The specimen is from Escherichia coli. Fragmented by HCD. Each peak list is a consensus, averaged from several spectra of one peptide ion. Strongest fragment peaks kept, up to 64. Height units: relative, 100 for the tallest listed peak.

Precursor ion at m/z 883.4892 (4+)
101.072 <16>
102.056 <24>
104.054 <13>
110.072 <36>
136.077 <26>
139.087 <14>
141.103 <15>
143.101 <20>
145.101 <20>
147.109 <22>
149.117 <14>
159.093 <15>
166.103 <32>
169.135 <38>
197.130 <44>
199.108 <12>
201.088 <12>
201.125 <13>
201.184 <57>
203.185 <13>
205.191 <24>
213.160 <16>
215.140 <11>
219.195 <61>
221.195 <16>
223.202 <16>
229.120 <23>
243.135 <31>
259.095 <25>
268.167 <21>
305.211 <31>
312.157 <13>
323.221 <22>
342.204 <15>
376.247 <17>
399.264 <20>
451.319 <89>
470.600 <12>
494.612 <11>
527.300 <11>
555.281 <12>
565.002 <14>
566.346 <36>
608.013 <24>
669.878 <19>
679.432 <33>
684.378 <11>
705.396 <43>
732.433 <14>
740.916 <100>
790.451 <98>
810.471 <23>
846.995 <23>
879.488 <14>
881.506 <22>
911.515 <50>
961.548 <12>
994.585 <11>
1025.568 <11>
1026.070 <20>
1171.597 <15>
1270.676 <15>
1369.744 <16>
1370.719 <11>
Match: [iTRAQ8plex]-AATIAHVQQNAAVLEVELSSAELAMLDK[iTRAQ8plex]
Match probability: 99%
Mods: an iTRAQ 8-plex tag on the N-terminus and an iTRAQ 8-plex tag on K28; Chemical formula: C140[13C]14H260N40[15N]2O49S; Monoisotopic mass: 3529.9275 Da; Bonds covered: 14 of 27; Protein match: Methylglyoxal reductase YeaE (yeaE, P76234); Protein positions: 243-270; Taxon: Escherichia coli; Order taken from the database: A2-N10, V16-E17, L18-E22
Ion assignments:
101.072	imm. Q
102.056	imm. E
104.054	imm. M
110.072	imm. H
197.130	int(TI-H2O)
201.088	int(AE)
201.125	int(LS)
213.160	int(VL)
215.140	int(TI)
229.120	int(EV)
243.135	int(LE)
305.211	cleaved tag
342.204	int(VLE)
376.247	b1
451.319	y1
566.346	y2
669.878	b10++
679.432	y3
705.396	b11++
740.916	b12++
790.451	b13++
810.471	y4
846.995	b14++
881.506	y5
911.515	b15++
994.585	y6
1025.568	b17++
1026.070	y16++